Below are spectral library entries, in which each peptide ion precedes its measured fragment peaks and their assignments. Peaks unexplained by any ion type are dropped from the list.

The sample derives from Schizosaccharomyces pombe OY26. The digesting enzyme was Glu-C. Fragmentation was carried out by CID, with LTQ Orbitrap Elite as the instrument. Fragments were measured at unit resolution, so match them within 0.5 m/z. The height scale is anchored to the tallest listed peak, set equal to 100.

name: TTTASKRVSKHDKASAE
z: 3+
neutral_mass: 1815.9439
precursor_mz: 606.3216
mz: [203.1, 379.3, 505.3, 506.2, 527.3, 531.2, 536.7, 539.2, 557.4, 572.4, 620.3, 657.0, 678.4, 721.0, 722.1, 756.4, 757.7, 791.0, 798.9, 808.3, 858.5, 1060.6]
intensity: [5, 9, 10, 4, 11, 20, 11, 44, 17, 5, 8, 11, 5, 8, 33, 7, 56, 8, 10, 100, 8, 5]
label: ["b2", "y7²⁺", "y5", "y5 iso1", "y10-H2O²⁺", "b10²⁺", "y10²⁺", "y15³⁺", "b16³⁺", "b6-H2O", "y6", "b12²⁺", "y12²⁺", "b13²⁺", "y13²⁺", "b14²⁺", "y14²⁺", "b15-H2O²⁺", "y15-H2O²⁺", "y15²⁺", "y16²⁺", "b10"]
ID confidence: 0.99

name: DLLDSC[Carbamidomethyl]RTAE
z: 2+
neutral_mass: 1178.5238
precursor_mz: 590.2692
mz: [201.0, 219.1, 229.0, 342.2, 457.2, 476.2, 477.1, 481.3, 516.8, 544.3, 636.3, 704.2, 723.3, 724.4, 820.3, 838.3, 839.3, 860.3, 933.4, 951.4, 952.5, 961.4, 1032.5, 1033.6]
intensity: [53, 6, 44, 16, 13, 83, 10, 11, 44, 14, 30, 8, 64, 11, 18, 100, 22, 13, 8, 39, 13, 19, 32, 16]
label: ["a2", "y2", "b2", "b3", "b4", "y4", "y4 iso1", "b8²⁺", "b9²⁺", "b5", "y5", "b6", "y6", "y6 iso1", "y7-H2O", "y7", "y7 iso1", "b7", "y8-H2O or a8", "y8", "y8 iso1", "b8", "b9", "b9 iso1"]
ID confidence: 0.99